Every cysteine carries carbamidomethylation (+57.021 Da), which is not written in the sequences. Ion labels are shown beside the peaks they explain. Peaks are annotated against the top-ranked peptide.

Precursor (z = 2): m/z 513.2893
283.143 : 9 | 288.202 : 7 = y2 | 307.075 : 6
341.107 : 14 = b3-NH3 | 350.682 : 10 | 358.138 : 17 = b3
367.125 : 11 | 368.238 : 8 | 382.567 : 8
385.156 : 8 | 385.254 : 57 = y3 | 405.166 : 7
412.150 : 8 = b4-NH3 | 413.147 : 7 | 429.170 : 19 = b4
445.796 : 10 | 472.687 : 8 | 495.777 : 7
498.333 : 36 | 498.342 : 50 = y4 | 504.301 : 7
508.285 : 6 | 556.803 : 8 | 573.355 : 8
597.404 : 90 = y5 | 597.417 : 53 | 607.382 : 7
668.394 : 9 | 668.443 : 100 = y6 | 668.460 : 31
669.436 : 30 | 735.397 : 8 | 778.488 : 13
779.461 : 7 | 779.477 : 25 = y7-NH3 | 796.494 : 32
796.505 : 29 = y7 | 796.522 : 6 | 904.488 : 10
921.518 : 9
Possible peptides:
* DNQAVLPLR | 0.99
Modified residues: none; Calculated mass: 1024.5665 Da; Matched intensity: 52%

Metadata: Organism of origin: Caulobacter vibrioides. Exponential cultures treated 1 h with 190 µM CuSO4, fixed in paraformaldehyde, lysed by cell disruption with SDS; FASP digestion; nanoElute C18 nano-LC on timsTOF Pro with PASEF acquisition. Conditions of this sample: material: whole cells (total protein fraction). For digestion, trypsin was used. Instrument | timsTOF Pro.